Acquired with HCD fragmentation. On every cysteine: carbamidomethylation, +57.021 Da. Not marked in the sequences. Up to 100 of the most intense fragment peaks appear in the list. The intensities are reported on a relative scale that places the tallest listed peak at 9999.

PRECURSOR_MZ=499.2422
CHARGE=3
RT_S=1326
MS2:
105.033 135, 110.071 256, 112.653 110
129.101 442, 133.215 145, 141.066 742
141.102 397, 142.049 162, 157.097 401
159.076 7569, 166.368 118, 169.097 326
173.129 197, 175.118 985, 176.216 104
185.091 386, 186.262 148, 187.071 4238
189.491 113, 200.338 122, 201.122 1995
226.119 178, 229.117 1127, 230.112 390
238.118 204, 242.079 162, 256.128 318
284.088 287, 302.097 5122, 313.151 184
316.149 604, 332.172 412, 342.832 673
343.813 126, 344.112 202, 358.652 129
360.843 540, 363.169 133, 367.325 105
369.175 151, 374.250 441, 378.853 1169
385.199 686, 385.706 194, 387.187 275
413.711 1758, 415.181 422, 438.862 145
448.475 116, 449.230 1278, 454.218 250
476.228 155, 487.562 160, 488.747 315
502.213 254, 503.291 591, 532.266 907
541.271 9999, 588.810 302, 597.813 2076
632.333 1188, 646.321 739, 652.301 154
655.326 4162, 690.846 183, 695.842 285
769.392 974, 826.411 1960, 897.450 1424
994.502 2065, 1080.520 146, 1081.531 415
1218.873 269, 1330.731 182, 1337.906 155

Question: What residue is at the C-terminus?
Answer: Arginine (R).

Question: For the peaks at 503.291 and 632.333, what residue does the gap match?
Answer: The observed gap, 129.042, agrees with the residue mass of glutamate (E), 129.043.

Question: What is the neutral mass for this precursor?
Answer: The m/z less the proton mass (1.00728), all multiplied by 3, is 1494.705 Da.

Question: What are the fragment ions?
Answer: imm(H) (110.071), int(PA-CO) (141.102), int(SP-CO) (157.097), a2 (159.076), int(PA) (169.097), int(LS-CO) (173.129), y1 (175.118), int(SP) (185.091), b2 (187.071), int(LS) (201.122), int(PAG) (226.119), int(DL) (229.117), int(SPA-H2O) (238.118), int(SPA) (256.128), b3-H2O (284.088), b3 (302.097), int(SPAG) (313.151), int(DLS) (316.149), y3 (374.250), y6 2+ (385.199), a4 (387.187), y7 2+ (413.711), b4 (415.181), y8 2+ (449.230), y9-H2O 2+ (488.747), b5 (502.213), y4 (503.291), y10-H2O 2+ (532.266), y10 2+ (541.271), y11-H2O 2+ (588.810), y11 2+ (597.813), y5 (632.333), y12-H2O 2+ (646.321), y12 2+ (655.326), y13 2+ (690.846), y6 (769.392), y7 (826.411), y8 (897.450), y9 (994.502), y10 (1081.531)

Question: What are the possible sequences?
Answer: DADLSPAGHEEAKR (prob. 99%)